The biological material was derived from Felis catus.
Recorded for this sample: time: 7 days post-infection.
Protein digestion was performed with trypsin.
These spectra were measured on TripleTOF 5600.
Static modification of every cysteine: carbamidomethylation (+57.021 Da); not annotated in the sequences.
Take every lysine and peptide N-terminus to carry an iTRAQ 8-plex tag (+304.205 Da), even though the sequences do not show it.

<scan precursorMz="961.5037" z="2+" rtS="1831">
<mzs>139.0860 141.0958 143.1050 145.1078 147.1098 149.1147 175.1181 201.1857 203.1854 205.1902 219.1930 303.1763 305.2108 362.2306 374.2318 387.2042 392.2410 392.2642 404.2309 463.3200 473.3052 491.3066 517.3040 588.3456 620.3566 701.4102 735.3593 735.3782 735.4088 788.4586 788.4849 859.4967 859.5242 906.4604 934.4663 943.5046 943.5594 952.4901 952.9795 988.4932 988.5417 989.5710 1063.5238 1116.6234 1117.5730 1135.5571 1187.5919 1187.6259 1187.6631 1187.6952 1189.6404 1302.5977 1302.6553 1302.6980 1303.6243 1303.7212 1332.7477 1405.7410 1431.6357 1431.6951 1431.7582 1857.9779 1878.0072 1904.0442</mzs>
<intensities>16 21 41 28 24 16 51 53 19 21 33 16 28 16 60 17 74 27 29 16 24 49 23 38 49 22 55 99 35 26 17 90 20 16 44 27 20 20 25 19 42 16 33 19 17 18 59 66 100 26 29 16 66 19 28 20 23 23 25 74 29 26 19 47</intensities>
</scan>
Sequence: SVEDAQEASLALTQR, almost certain
Calculated mass: 1921.0059 Da | Precursor error: -6.8 ppm | Backbone bonds with an ion: 12 of 14 | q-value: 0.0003 | Protein: Collagen type VI alpha 3 chain (COL6A3, A0ABI7X184) | Position in protein: 1549-1563
Explained peaks: 735.3782: b4; 859.4967: y8; 1431.6951: y13; 392.2410: b1; 1187.6259: y11; 1302.6553: y12; 175.1181: y1; 491.3066: b2; 620.3566: b3; 934.4663: b6; 988.5417: y9; 588.3456: y5; 1063.5238: b7; 404.2309: y3; 305.2108: whole tag; 788.4586: y7; 952.9795: prec-NH3^2; 473.3052: b2-H2O; 517.3040: y4; 952.4901: prec-H2O^2; 387.2042: y3-NH3; 463.3200: a2; 303.1763: y2